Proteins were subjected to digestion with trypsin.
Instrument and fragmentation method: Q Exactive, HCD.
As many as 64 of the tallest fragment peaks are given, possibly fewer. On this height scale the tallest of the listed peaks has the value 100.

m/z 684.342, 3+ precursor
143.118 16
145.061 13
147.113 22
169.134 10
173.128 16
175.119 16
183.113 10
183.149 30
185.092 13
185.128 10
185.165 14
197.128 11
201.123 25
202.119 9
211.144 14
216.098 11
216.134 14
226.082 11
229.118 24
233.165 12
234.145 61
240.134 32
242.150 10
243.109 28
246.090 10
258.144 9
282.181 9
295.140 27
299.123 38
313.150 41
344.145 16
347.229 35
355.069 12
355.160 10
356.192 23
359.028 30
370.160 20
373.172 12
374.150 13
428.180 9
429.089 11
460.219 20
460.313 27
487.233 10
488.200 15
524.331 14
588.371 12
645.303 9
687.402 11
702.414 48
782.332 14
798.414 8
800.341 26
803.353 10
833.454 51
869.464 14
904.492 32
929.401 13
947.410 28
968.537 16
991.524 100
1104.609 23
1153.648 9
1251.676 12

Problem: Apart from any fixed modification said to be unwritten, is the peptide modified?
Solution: The answer is no.

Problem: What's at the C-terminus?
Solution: It is lysine (K).

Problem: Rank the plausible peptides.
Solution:
  GSLDDPSQFLSAMNQLLSK: 99%

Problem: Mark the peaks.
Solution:
y(1) +K	147.113
y(2) +S	234.145
y(3) +L	347.229
y(4) +L	460.313
y(5) +Q	588.371
y(6) +N	702.414
y(7) +M	833.454
y(8) +A	904.492
y(9) +S	991.524
y(10) +L	1104.609
y(11) +F	1251.676
b(2) +GS	145.061
b(3) +L	258.144
b(4) +D	373.172
b(5) +D	488.200
b(8) +PSQ	800.341
b(9) +F	947.410
y(2)-H2O	216.134
b(3)-H2O	240.134
b(4)-H2O	355.160
b(8)-H2O	782.332
b(9)-H2O	929.401
internal SL-CO	173.128
internal SL-H2O	183.113
internal PS	185.092
internal SL	201.123
internal SQ	216.098
internal LD	229.118
internal QL	242.150
internal NQ	243.109
internal MN	246.090
internal PSQ-H2O	295.140
internal PSQ	313.150
internal LDD	344.145
internal NQL	356.192
internal MNQ	374.150
internal DPSQ	428.180
internal PSQF	460.219
internal MNQL	487.233

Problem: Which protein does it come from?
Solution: Chaperone protein HtpG (htpG, B6EHJ9), residues 614 to 632.

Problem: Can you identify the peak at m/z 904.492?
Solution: m/z 904.492 corresponds to y(8), i.e. the last 8 residues (AMNQLLSK), charge 1+.

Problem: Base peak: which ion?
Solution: Ion y(9) is the peak at m/z 991.524: the last 9 residues (SAMNQLLSK), charge 1+.